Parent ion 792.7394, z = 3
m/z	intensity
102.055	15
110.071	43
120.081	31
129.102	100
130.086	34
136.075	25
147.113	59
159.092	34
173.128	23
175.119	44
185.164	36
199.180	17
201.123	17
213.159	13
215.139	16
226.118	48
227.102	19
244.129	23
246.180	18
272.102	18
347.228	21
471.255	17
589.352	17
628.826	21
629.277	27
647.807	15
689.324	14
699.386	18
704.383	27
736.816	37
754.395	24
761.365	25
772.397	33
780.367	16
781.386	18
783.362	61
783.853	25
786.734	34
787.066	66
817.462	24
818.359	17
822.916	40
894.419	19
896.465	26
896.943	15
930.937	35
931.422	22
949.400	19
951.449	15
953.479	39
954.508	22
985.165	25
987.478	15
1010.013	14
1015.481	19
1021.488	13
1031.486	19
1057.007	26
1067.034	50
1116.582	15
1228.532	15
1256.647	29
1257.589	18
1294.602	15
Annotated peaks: y1 at 147.113 | y2 at 246.180 | y3 at 347.228 | y5 at 589.352 | y6 at 704.383 | y7 at 817.462 | y8 at 954.508 | y11 at 1256.647 | y11^2+ at 628.826 | y14^2+ at 772.397 | y15^2+ at 822.916 | y16^2+ at 896.465 | y17^2+ at 953.479 | y18^2+ at 1010.013 | y20^2+ at 1067.034 | y21^3+ at 754.395 | b2 at 244.129 | b5 at 471.255 | b10 at 1021.488 | b15^2+ at 780.367 | b17^2+ at 894.419 | b19^2+ at 1015.481 | y1-18 at 129.102 | y1-17 at 130.086 | b2-18 at 226.118 | b2-17 at 227.102 | b20-18^2+ at 1057.007 | precursor-18^3+ at 786.734 | precursor-17^3+ at 787.066 | TV-28 internal at 173.128 | TV internal at 201.123 | imm(E) at 102.055 | imm(H) at 110.071 | imm(F) at 120.081
First choice: DKGGINFTSTVSNTHLDLETVK - firm, 99%
PTMs: none
Mass error: -0.2 ppm
Bond coverage: 16 of 21
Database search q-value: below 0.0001

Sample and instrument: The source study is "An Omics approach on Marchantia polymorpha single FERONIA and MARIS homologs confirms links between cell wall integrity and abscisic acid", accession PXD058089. Sample from Marchantia polymorpha. Experimental condition: run type: fraction series; material: thallus with rhizoids; pooled conditions: Tak-1, Tak-2, Mpfer-1, Mpmri-1; extract: strong cation exchange fractionation; fraction: SCX fraction 8. Protein cleavage by trypsin. Peptides were fragmented with HCD and the spectra were recorded on Q Exactive Plus.